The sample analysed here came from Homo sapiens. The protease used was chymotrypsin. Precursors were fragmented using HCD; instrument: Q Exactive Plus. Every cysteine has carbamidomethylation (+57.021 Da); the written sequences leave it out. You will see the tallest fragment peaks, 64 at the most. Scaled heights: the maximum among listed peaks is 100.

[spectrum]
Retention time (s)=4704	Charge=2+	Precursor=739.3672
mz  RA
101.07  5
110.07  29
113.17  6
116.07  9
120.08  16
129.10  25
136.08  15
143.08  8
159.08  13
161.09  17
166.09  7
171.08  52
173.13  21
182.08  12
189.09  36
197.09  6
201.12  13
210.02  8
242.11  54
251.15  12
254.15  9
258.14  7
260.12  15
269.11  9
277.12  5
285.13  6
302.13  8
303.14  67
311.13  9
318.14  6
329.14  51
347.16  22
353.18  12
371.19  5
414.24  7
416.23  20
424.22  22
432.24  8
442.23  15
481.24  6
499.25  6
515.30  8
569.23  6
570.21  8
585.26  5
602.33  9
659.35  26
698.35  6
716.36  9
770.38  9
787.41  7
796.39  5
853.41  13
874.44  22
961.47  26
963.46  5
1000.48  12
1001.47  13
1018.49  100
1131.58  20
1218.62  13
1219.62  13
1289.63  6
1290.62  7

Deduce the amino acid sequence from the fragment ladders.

Precursor at m/z 739.3672 and 2+, hence neutral mass 1476.720 Da.

In the y series, reading runs from the C-terminus and begins at water plus a proton (19.018):
y1 166.09: +147.07 = F
y2 303.14: +137.05 = H
y3 416.23: +113.09 = L/I
y4 515.30: +99.07 = V
y5 602.33: +87.03 = S
y6 659.35: +57.02 = G
y7 787.41: +128.06 = Q
y8 874.44: +87.03 = S
y9 961.47: +87.03 = S
y10 1018.49: +57.02 = G
y11 1131.58: +113.09 = L/I
y12 1218.62: +87.04 = S
Taking the last y ion from MH+ leaves 259.11 = tentatively C(+57.02) + V, or M + Q, order unknown

The b series goes from the N-terminus, and its starting value is a proton (1.007):
b2 189.09: +188.08 = tentatively S + T, order unknown
b3 260.12: +71.03 = A
b4 347.16: +87.04 = S

Sequence with mass gaps: {188.08}ASLGSSQGSVLHF. Each L may be isoleucine.

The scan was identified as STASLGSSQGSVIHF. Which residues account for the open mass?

Gap 188.08 -> ST (188.080)
Calculated mass 1476.721 Da; observed 1476.720 Da.

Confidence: very strong
Peaks accounted for: 166.09 -> y1; 303.14 -> y2; 416.23 -> y3; 515.30 -> y4; 602.33 -> y5; 659.35 -> y6; 787.41 -> y7; 874.44 -> y8; 961.47 -> y9; 481.24 -> y9^2; 1018.49 -> y10; 1131.58 -> y11; 1218.62 -> y12; 189.09 -> b2; 260.12 -> b3; 347.16 -> b4; 285.13 -> y2-18; 770.38 -> y7-17; 1000.48 -> y10-18; 1001.47 -> y10-17; 171.08 -> b2-18; 242.11 -> b3-18; 329.14 -> b4-18; 442.23 -> b5-18; 499.25 -> b6-18; 161.09 -> a2; 159.08 -> internal AS; 173.13 -> internal SL-28; 201.12 -> internal SL; 251.15 -> internal IH; 258.14 -> internal SLG; 101.07 -> immonium Q; 110.07 -> immonium H; 120.08 -> immonium F; 1219.62 -> y12+i